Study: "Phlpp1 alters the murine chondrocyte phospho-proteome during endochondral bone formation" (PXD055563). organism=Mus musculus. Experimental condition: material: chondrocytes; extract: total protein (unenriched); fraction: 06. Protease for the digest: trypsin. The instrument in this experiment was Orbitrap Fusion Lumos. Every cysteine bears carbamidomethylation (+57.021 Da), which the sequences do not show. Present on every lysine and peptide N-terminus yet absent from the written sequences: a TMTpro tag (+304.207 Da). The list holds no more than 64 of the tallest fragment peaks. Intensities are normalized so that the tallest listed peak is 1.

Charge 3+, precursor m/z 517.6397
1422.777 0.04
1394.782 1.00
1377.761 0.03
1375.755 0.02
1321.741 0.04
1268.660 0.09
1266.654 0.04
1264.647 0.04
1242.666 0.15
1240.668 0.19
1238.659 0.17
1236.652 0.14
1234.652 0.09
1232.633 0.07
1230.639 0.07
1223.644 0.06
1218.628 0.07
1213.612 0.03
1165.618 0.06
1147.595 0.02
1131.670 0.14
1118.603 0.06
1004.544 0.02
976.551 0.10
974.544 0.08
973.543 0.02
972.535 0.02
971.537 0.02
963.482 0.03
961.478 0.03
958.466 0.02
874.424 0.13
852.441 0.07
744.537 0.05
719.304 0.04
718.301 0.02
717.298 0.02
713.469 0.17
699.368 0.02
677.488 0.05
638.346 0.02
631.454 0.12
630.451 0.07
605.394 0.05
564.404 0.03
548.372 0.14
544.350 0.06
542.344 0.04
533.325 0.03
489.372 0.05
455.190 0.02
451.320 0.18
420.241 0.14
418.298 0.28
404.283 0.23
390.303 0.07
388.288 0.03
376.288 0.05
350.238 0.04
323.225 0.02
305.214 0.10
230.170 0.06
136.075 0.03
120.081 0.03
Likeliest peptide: DFAVDIIK plus a sodium ion in place of a proton (+21.982 Da), site not determined 0.40; anything else 0.60
Observed mass: 1549.897 Da
Peak labels: [(120.081, "immonium F"), (305.214, "intact tag"), (420.241, "b1"), (451.320, "y1"), (564.404, "y2"), (638.346, "b3"), (677.488, "y3"), (874.424, "b5"), (1131.670, "y7")]